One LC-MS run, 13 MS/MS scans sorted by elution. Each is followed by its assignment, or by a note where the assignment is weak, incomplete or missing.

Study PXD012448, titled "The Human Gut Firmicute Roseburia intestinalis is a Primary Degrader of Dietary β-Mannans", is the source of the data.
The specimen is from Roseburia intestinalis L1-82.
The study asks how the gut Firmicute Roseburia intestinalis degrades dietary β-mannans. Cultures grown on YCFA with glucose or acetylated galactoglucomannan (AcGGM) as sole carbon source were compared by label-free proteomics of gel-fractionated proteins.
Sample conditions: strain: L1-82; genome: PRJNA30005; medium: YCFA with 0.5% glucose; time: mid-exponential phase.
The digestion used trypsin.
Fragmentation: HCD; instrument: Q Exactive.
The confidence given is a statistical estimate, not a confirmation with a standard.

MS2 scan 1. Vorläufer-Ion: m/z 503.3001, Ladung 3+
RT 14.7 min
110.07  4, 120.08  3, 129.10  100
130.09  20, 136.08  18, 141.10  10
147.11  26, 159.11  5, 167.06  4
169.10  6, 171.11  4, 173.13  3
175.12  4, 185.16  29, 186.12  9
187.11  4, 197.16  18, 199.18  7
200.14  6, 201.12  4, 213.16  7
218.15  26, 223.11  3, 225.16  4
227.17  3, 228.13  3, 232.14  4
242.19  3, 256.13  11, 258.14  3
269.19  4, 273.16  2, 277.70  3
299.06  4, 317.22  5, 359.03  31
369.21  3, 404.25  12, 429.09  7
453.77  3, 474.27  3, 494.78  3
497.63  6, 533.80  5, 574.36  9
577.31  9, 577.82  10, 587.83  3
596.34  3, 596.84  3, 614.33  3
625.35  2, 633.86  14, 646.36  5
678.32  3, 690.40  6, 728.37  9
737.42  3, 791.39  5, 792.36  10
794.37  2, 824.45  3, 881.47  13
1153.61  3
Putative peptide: KIISK(cam)GSYAVSVAK
Probability: 90%
Calculated monoisotopic mass: 1506.8770 Da
Precursor mass error: +1.0 ppm
Intensity explained: 58%
Bonds covered: 12 of 13
Ions assigned: 129.10 = y1-H2O | 147.11 = y1 | 218.15 = y2 | 130.09 = y1-NH3 | 136.08 = Y immonium | 633.86 = y12^2 | 881.47 = y9 | 404.25 = y4 | 577.82 = y11^2+i | 577.31 = y11^2 | 574.36 = y6 | 200.14 = y2-H2O | 690.40 = y13^2 | 497.63 = precursor-NH3^3 | 533.80 = y10^2 | 317.22 = y3 | 159.11 = y3^2 | 225.16 = b2-NH3 | 201.12 = y2-NH3 | 242.19 = b2 | 737.42 = y7 | 258.14 = internal AVS | 824.45 = y8 | 1153.61 = y11 | 369.21 = y7^2 | 596.84 = b11^2+i | 596.34 = b11^2 | 494.78 = b9-NH3^2

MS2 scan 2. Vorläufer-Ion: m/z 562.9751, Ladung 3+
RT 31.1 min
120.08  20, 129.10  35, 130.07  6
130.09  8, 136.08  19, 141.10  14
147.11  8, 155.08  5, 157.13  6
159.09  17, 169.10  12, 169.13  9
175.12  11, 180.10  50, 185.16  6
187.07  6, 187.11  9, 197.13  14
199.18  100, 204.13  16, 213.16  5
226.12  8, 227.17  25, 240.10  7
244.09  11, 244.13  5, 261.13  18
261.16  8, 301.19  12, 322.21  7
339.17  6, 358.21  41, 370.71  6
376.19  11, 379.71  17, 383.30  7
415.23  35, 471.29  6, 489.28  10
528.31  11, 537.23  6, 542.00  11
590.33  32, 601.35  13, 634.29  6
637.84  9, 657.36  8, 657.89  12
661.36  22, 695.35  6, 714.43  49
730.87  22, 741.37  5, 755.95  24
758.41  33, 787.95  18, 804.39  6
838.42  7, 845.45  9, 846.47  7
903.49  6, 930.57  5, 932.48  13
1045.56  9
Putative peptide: LIADGADKFVE(cam)IGPGK
Probability: 45%
Not ruled out: LIADGADKFVEIGPGK(cam) (15%); LIADGADK(cam)FVEIGPGK (5%); something else (35%)
Too few site-determining ions to place the modification firmly.
Ions assigned (best match): 199.18 = a2 | 358.21 = y4 | 129.10 = y1-H2O | 227.17 = b2 | 730.87 = y14^2 | 120.08 = F immonium | 204.13 = y2 | 301.19 = y3 | 244.09 = internal ADG | 637.84 = y12^2 | 187.11 = y2-NH3 | 147.11 = y1 | 657.36 = y6 | 130.09 = y1-NH3 | 695.35 = y13^2 | 471.29 = y5 | 903.49 = y8

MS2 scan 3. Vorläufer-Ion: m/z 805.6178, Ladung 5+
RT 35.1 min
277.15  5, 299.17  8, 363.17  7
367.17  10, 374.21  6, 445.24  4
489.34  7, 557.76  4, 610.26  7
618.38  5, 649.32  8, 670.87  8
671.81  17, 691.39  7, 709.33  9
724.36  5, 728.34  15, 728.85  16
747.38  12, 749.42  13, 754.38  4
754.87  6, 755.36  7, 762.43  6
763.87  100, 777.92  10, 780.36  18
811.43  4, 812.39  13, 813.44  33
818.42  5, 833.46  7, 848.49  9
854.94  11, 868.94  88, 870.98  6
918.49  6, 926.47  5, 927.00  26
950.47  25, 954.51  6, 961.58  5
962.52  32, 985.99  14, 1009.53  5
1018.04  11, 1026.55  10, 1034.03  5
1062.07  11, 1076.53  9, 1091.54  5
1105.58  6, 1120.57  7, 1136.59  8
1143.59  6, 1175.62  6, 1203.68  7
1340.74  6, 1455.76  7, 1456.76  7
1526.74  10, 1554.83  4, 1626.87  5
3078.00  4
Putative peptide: TQHNEVAPAQHELAPIYAQANIAVDHNQLVMETLKK isolated at M+2
Probability: 99%
Calculated monoisotopic mass: 4021.0480 Da
Intensity explained: 80%
Bonds covered: 23 of 35
Ions assigned: 763.87 = b14^2 | 868.94 = b16^2 | 813.44 = y14^2 | 962.52 = y17^2 | 927.00 = y16^2 | 950.47 = b17^2 | 780.36 = b7 | 671.81 = b12^2 | 728.85 = b13^2+i | 728.34 = b13^2 | 985.99 = b18^2 | 749.42 = y6 | 812.39 = b15^2 | 1062.07 = y19^2 | 1018.04 = y18-NH3^2 | 777.92 = y13^2 | 1526.74 = b14 | 367.17 = b3 | 1026.55 = y18^2 | 709.33 = b6 | 848.49 = y7 | 670.87 = y11^2 | 299.17 = internal ANI | 489.34 = y4 | 1203.68 = y10 | 610.26 = b5 | 1456.76 = y12+i | 1455.76 = y12 | 363.17 = internal YAQ | 755.36 = b14-NH3^2 | 1143.59 = y20^2 | 374.21 = internal PIY | 754.87 = b14-H2O^2 | 1340.74 = y11 | 918.49 = y16-NH3^2 | 618.38 = y5 | 961.58 = y8 | 277.15 = internal IY | 1554.83 = y13 | 445.24 = internal APIY

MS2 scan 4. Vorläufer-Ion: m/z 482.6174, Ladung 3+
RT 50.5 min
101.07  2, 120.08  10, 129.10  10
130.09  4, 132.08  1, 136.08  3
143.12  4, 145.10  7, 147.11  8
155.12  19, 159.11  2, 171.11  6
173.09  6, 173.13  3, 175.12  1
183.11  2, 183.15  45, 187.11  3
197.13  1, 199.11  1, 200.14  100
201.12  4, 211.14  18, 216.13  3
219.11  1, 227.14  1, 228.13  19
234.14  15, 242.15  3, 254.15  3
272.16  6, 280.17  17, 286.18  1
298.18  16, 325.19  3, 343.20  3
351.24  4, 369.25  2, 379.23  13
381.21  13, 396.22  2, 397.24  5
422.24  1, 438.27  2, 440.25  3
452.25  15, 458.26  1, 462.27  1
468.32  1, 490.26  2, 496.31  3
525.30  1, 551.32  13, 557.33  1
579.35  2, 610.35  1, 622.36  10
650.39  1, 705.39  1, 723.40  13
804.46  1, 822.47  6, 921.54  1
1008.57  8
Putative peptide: (cam)-GIPISVVTAVAFSK
Probability: 70%
Not ruled out: something else (30%)
Ions assigned: 200.14 = a2 | 183.15 = internal IP-CO | 228.13 = b2 | 211.14 = internal IP | 280.17 = internal PIS-H2O | 298.18 = internal PIS | 452.25 = y4 | 234.14 = y2 | 723.40 = y7 | 381.21 = y3 | 551.32 = y5 | 120.08 = F immonium | 129.10 = y1-H2O | 622.36 = y6 | 1008.57 = y10 | 147.11 = y1 | 145.10 = internal TA-CO | 272.16 = internal VTA | 173.09 = internal TA | 822.47 = y8 | 171.11 = internal AV | 397.24 = internal PISV | 143.12 = internal AV-CO | 201.12 = internal IS | 130.09 = y1-NH3 | 187.11 = internal SV | 343.20 = internal TAVA | 173.13 = internal IS-CO | 254.15 = internal VTA-H2O | 216.13 = y2-H2O | 325.19 = b3 | 242.15 = internal AVA | 496.31 = internal PISVV | 159.11 = internal SV-CO | 183.11 = internal IS-H2O | 438.27 = b4 | 525.30 = b5 | 921.54 = y9 | 219.11 = internal AF | 705.39 = y7-H2O | 804.46 = y8-H2O | 286.18 = internal SVV

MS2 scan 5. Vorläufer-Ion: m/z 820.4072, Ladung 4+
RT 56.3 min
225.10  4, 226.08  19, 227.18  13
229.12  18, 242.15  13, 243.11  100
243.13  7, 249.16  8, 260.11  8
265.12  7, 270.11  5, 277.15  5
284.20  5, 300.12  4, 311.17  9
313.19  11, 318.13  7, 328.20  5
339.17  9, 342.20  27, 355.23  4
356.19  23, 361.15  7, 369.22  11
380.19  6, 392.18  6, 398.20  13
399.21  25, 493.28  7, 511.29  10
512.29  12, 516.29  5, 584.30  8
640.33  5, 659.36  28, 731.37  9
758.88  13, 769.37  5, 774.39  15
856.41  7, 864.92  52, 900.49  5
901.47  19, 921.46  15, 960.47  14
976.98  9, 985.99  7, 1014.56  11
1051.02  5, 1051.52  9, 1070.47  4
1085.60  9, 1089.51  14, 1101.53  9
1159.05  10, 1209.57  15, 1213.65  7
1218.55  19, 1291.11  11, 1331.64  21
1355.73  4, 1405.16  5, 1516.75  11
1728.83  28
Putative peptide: NGAILDIYTDTMQLPDGKLEEWDFISHR isolated at M+1
Probability: 99%
Calculated monoisotopic mass: 3276.5761 Da
Intensity explained: 83%
Bonds covered: 20 of 27
Ions assigned: 243.11 = b3 | 864.92 = y14^2 | 1728.83 = y14 | 659.36 = y5 | 342.20 = internal ILD | 399.21 = y3 | 356.19 = b4 | 1331.64 = y10 | 226.08 = b3-NH3 | 1218.55 = y9 | 229.12 = internal LD | 774.39 = y6 | 921.46 = y15^2 | 1209.57 = y20^2 | 1089.51 = y8 | 960.47 = y7 | 398.20 = internal PDGK | 758.88 = y12^2 | 242.15 = internal QL | 227.18 = internal IL | 512.29 = y4 | 1291.11 = y21^2 | 1516.75 = y12 | 511.29 = internal PDGKL | 1159.05 = y19^2 | 1101.53 = y18^2 | 339.17 = b4-NH3 | 976.98 = y16-NH3^2 | 1051.52 = y17^2+i | 249.16 = internal IY-CO | 260.11 = internal MQ | 584.30 = b6 | 856.41 = y14-NH3^2 | 265.12 = internal YT | 318.13 = internal TDT | 361.15 = internal TMQ | 243.13 = internal LE | 392.18 = internal DIY | 270.11 = internal PDG | 1051.02 = y17^2 | 640.33 = internal PDGKLE | 277.15 = internal IY | 328.20 = a4 | 1405.16 = y23^2 | 300.12 = internal TDT-H2O | 355.23 = internal GAIL | 225.10 = b3-H2O

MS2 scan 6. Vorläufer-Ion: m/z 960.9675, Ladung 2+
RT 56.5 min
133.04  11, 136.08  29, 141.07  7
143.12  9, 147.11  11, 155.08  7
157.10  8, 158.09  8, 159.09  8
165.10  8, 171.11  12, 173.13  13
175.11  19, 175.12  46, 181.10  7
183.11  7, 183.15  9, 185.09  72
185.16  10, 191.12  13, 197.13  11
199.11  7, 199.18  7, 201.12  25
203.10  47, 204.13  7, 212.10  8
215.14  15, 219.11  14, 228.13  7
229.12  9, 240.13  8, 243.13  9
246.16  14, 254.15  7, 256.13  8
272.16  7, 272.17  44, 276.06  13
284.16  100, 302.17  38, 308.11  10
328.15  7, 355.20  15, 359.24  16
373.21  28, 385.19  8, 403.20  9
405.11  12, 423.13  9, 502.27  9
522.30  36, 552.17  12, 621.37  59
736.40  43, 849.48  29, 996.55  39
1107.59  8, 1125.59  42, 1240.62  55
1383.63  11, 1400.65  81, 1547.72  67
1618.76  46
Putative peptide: TTVAFC(cam)DEFIDVYLAR isolated at M+1
Probability: 99%
Calculated monoisotopic mass: 1918.9135 Da
Intensity explained: 83%
Bonds covered: 14 of 15
Ions assigned: 284.16 = b3-H2O | 1400.65 = y11 | 185.09 = b2-H2O | 1547.72 = y12 | 621.37 = y5 | 1240.62 = y10 | 203.10 = b2 | 175.12 = y1 | 1618.76 = y13 | 736.40 = y6 | 1125.59 = y9 | 996.55 = y8 | 302.17 = b3 | 522.30 = y4 | 136.08 = Y immonium | 849.48 = y7 | 373.21 = b4 | 201.12 = internal TV | 175.11 = a2 | 359.24 = y3 | 355.20 = b4-H2O | 246.16 = y2 | 219.11 = internal AF | 173.13 = internal TV-CO | 276.06 = internal C(cam)D | 191.12 = internal AF-CO | 405.11 = internal C(cam)DE | 171.11 = internal VA | 552.17 = internal FC(cam)DE | 1383.63 = y11-NH3 | 133.04 = C(cam) immonium | 308.11 = internal FC(cam) | 143.12 = internal VA-CO | 502.27 = b5-H2O | 229.12 = internal ID | 423.13 = internal FC(cam)D | 1107.59 = y9-H2O | 158.09 = y1-NH3 | 183.11 = internal TV-H2O | 272.16 = internal TVA | 254.15 = internal TVA-H2O

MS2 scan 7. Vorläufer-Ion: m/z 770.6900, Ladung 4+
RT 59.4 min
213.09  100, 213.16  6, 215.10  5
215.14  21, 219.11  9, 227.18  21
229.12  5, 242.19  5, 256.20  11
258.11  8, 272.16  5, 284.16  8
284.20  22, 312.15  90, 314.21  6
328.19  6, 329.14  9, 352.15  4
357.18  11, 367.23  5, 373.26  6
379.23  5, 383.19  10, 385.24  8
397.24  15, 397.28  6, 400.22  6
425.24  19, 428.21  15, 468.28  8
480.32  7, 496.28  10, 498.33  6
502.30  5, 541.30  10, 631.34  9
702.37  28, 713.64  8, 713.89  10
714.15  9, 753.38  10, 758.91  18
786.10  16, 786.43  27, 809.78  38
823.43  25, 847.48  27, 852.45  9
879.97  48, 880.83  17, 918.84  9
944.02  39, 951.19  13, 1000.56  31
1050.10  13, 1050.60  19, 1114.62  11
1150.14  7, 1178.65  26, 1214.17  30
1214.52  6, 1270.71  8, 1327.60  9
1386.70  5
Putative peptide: LLPDVIAGAEVIKIEIPTVFGRDEEVVR isolated at M+2
Probability: 99%
Calculated monoisotopic mass: 3076.7172 Da
Intensity explained: 79%
Bonds covered: 17 of 27
Ions assigned: 213.09 = internal PD | 312.15 = internal PDV | 879.97 = y15^2 | 944.02 = y16^2 | 809.78 = y22^3 | 1000.56 = y17^2 | 1214.17 = y22^2 | 702.37 = y12^2 | 847.48 = y23^3 | 786.43 = y21^3+i | 1178.65 = y21^2 | 823.43 = y14^2 | 284.20 = internal VIA | 227.18 = b2 | 1050.60 = y18^2+i | 425.24 = internal LPDV | 758.91 = y13^2 | 786.10 = y21^3 | 951.19 = y26^3 | 1050.10 = y18^2 | 1114.62 = y19^2 | 357.18 = internal GAEV | 496.28 = internal PDVIA | 713.89 = y26^4+i | 631.34 = y5 | 918.84 = y25^3 | 714.15 = y26^4+2i | 329.14 = internal AGAE | 258.11 = internal GAE | 1270.71 = y23^2 | 713.64 = y26^4 | 1150.14 = y20^2 | 373.26 = y3 | 328.19 = internal DVI | 213.16 = internal VI | 215.10 = internal DV | 1386.70 = y12-NH3 | 242.19 = internal IK | 229.12 = internal EV | 502.30 = y4

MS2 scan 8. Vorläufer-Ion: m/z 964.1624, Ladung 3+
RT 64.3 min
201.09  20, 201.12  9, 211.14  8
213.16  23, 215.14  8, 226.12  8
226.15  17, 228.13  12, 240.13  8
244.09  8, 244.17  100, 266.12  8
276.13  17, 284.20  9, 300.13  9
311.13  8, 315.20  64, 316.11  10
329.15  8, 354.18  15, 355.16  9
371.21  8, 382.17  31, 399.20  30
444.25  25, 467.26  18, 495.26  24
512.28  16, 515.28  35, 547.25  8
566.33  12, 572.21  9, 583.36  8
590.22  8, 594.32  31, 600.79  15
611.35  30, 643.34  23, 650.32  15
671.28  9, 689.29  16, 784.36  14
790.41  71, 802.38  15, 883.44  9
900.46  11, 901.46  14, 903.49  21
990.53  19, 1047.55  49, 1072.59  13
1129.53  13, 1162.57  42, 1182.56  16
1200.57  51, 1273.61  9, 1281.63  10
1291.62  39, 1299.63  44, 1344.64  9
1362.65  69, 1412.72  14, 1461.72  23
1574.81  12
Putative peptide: GAGNVLVSM(ox)AGDGAVLVAEDGSIFQAEAPK isolated at M+1
Probability: 90%
Calculated monoisotopic mass: 2888.4226 Da
Intensity explained: 70%
Bonds covered: 18 of 29
Ions assigned: 244.17 = y2 | 790.41 = y7 | 1362.65 = y13 | 315.20 = y3 | 1047.55 = y10 | 1162.57 = y11 | 1291.62 = y12 | 515.28 = y5 | 594.32 = b7-NH3 | 382.17 = b5-NH3 | 611.35 = b7 | 399.20 = b5 | 444.25 = y4 | 495.26 = b6-NH3 | 643.34 = y6 | 1461.72 = y14 | 213.16 = internal VL | 903.49 = y8 | 201.09 = internal AE | 990.53 = y9 | 276.13 = internal FQ | 226.15 = y2-H2O | 512.28 = b6 | 228.13 = internal GAV | 1574.81 = y15 | 316.11 = internal AED | 1344.64 = y13-H2O | 201.12 = internal SI | 1273.61 = y12-H2O | 284.20 = internal AVL | 300.13 = b4 | 329.15 = internal QAE | 371.21 = a5 | 583.36 = a7 | 311.13 = internal QAE-H2O | 244.09 = internal AGD

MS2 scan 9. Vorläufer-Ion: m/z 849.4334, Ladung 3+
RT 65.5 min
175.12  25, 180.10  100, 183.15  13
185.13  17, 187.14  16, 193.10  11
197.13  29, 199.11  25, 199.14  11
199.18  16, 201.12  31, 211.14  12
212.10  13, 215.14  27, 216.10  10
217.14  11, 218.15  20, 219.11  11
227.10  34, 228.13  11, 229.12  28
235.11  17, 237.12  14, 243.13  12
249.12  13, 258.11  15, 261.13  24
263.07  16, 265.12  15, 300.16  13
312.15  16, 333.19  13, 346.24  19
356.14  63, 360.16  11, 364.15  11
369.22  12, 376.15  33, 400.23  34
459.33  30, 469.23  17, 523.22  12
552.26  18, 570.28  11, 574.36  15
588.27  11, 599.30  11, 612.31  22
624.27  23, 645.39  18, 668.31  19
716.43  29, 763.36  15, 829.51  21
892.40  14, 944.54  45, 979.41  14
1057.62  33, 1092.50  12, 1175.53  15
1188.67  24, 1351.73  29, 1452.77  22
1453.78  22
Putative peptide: LM(ox)DFTPEEITYMIDLAADLKAK isolated at M+2
Probability: 99%
Calculated monoisotopic mass: 2543.2539 Da
Intensity explained: 51%
Bonds covered: 17 of 21
Ions assigned: 356.14 = internal PEE | 944.54 = y9 | 1057.62 = y10 | 376.15 = b3 | 201.12 = y2-NH3 | 459.33 = y4 | 197.13 = b2-CH4SO | 716.43 = y7 | 1351.73 = y12 | 261.13 = b2 | 1188.67 = y11 | 624.27 = b5 | 1453.78 = y13+i | 1452.77 = y13 | 829.51 = y8 | 218.15 = y2 | 346.24 = y3 | 645.39 = y6 | 469.23 = internal PEEI | 312.15 = b3-CH4SO | 1175.53 = b10-H2O | 258.11 = internal AAD | 574.36 = y5 | 979.41 = b8 | 300.16 = internal DLA | 523.22 = b4 | 1092.50 = b9 | 364.15 = internal DFT | 570.28 = internal PEEIT | 360.16 = internal MID

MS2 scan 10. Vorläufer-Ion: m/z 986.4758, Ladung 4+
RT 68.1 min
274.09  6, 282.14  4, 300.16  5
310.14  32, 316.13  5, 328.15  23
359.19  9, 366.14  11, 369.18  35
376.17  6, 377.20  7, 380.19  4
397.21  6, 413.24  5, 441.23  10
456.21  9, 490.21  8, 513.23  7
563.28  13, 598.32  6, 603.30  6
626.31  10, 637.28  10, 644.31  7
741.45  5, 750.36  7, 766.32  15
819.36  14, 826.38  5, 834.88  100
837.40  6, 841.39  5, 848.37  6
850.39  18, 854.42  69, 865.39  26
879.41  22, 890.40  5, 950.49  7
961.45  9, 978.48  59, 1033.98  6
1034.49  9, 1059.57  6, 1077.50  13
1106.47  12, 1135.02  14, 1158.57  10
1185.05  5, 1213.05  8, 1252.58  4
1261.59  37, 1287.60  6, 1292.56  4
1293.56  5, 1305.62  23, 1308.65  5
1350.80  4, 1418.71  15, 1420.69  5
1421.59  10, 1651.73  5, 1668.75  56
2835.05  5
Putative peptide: IPMFNFEVPTELPGVDSGILDPRDTYADASEWETK isolated at M+3
Probability: 90%
Calculated monoisotopic mass: 3938.8561 Da
Intensity explained: 71%
Bonds covered: 14 of 34
Ions assigned: 834.88 = y14^2 | 978.48 = b8 | 1668.75 = y14 | 1261.59 = y23^2 | 369.18 = internal PGVD | 310.14 = internal PTE-H2O | 328.15 = internal PTE | 1305.62 = b11 | 879.41 = b7 | 850.39 = y7 | 1418.71 = b12 | 766.32 = internal PMFNFE | 1135.02 = y20^2 | 1077.50 = y19^2 | 563.28 = y4 | 637.28 = internal PMFNF | 441.23 = internal PTEL | 1158.57 = b10-H2O | 961.45 = b8-NH3 | 359.19 = y3-H2O | 456.21 = internal PGVDS | 1034.49 = y18^2+i | 1213.05 = y22^2 | 490.21 = internal PMFN | 750.36 = b6 | 377.20 = y3 | 513.23 = internal PGVDSG | 603.30 = b5 | 376.17 = internal PMF | 1287.60 = b11-H2O | 397.21 = internal ELPG | 1033.98 = y18^2 | 841.39 = y23^3 | 1651.73 = y14-NH3 | 316.13 = internal EW | 282.14 = y4^2 | 1252.58 = y23-H2O^2

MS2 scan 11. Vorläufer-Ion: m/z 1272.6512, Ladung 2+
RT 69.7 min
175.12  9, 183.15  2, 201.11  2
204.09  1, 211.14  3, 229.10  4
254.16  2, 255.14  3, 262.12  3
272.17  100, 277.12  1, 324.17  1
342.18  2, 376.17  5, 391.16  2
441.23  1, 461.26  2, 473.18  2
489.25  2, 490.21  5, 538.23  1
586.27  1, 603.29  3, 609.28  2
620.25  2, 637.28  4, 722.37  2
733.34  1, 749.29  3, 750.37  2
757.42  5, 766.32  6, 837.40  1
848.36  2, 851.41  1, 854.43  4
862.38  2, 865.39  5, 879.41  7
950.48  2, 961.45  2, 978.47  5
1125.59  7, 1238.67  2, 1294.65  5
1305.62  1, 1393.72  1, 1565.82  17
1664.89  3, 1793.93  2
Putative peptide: IPMFNFEVPTELPGVDSGILDPR isolated at M+1
Probability: 99%
Calculated monoisotopic mass: 2542.2778 Da
Intensity explained: 89%
Bonds covered: 12 of 22
Ions assigned: 272.17 = y2 | 1565.82 = y15 | 175.12 = y1 | 879.41 = b7 | 1125.59 = y11 | 766.32 = internal PMFNFE | 757.42 = y7 | 490.21 = internal PMFN | 376.17 = internal PMF | 978.47 = b8 | 229.10 = internal PM | 637.28 = internal PMFNF | 262.12 = internal FN | 255.14 = y2-NH3 | 1664.89 = y16 | 603.29 = b5 | 211.14 = b2 | 201.11 = internal PM-CO | 183.15 = a2 | 342.18 = b3 | 489.25 = b4 | 750.37 = b6 | 950.48 = a8 | 391.16 = internal NFE | 1238.67 = y12 | 722.37 = a6 | 461.26 = a4 | 1793.93 = y17 | 961.45 = b8-NH3 | 862.38 = b7-NH3 | 254.16 = y2-H2O | 441.23 = internal PTEL | 324.17 = b3-H2O | 586.27 = b5-NH3 | 851.41 = a7 | 733.34 = b6-NH3 | 277.12 = internal FE | 538.23 = internal FNFE | 1305.62 = b11

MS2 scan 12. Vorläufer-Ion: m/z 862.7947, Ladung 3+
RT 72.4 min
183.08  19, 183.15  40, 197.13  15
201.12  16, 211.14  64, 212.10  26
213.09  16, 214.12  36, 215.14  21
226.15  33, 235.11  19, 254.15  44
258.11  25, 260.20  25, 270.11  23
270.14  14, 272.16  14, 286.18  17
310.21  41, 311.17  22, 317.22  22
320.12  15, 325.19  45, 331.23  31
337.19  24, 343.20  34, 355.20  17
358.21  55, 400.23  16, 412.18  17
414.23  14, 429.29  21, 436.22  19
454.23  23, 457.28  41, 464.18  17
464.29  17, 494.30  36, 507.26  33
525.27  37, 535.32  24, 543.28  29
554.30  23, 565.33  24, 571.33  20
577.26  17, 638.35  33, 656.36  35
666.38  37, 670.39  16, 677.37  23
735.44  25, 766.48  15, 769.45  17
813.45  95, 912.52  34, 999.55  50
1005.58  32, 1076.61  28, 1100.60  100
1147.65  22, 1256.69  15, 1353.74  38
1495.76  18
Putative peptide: EAGITALLGSGFDPGVTSVFTAYALK isolated at M+1
Probability: 99%
Calculated monoisotopic mass: 2584.3425 Da
Intensity explained: 53%
Bonds covered: 15 of 25
Ions assigned: 1100.60 = y10 | 813.45 = y7 | 999.55 = y9 | 254.15 = internal PGV | 1353.74 = y13 | 525.27 = b6-H2O | 666.38 = y6 | 494.30 = y4 | 656.36 = b7 | 343.20 = internal AGIT | 912.52 = y8 | 638.35 = b7-H2O | 331.23 = y3 | 543.28 = b6 | 260.20 = y2 | 258.11 = b3 | 565.33 = y5 | 677.37 = y13^2 | 270.11 = internal DPG | 454.23 = b5-H2O | 215.14 = internal IT | 235.11 = internal AY | 183.08 = b2-H2O | 355.20 = internal PGVT | 286.18 = internal ITA | 769.45 = b8 | 201.12 = internal VT | 213.09 = internal DP | 320.12 = internal GFD | 1256.69 = y12 | 197.13 = internal IT-H2O | 272.16 = internal GIT

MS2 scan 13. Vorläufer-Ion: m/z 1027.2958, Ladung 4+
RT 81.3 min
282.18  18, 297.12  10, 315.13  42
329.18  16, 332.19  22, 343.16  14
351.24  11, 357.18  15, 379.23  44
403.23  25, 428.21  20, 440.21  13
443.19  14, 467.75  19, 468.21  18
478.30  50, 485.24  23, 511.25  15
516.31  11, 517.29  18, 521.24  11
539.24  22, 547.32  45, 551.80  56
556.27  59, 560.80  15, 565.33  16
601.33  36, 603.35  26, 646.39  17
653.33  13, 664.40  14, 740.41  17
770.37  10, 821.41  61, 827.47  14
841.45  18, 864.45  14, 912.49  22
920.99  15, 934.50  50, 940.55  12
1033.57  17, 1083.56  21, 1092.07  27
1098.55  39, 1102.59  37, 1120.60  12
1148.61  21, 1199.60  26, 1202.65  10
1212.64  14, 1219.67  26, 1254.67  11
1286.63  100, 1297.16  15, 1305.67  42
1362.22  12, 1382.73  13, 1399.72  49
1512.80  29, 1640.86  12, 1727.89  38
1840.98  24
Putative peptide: LGANEAPPAIVSVYLGEQLQDVLSQLISTGEATHSLAGQK isolated at M+1
Probability: 99%
Calculated monoisotopic mass: 4104.1379 Da
Intensity explained: 79%
Bonds covered: 28 of 39
Ions assigned: 1286.63 = y13 | 821.41 = b9 | 556.27 = b6 | 934.50 = b10 | 478.30 = internal PPAIV | 1399.72 = y14 | 379.23 = internal PPAI | 315.13 = internal ANE | 1305.67 = y25^2 | 1098.55 = y11 | 1727.89 = y17 | 1102.59 = b12-H2O | 1512.80 = y15 | 1092.07 = y21^2 | 1199.60 = y12 | 603.35 = y6 | 1219.67 = b13 | 403.23 = y4 | 1840.98 = y18 | 485.24 = b5 | 332.19 = y3 | 539.24 = b6-NH3 | 912.49 = y9 | 1083.56 = y21-NH3^2 | 1148.61 = y22^2 | 428.21 = internal LGEQ | 468.21 = b5-NH3 | 841.45 = y8 | 282.18 = internal PAI | 740.41 = y7 | 1033.57 = b11 | 565.33 = internal PPAIVS | 329.18 = internal LSQ | 357.18 = internal LQD | 1297.16 = y25-NH3^2 | 920.99 = y18^2 | 1212.64 = y23^2 | 343.16 = internal QDV | 864.45 = y17^2 | 653.33 = b7 | 1382.73 = b14 | 1120.60 = b12 | 1640.86 = y16 | 1362.22 = y26^2 | 516.31 = y5 | 297.12 = internal ANE-H2O | 1202.65 = b13-NH3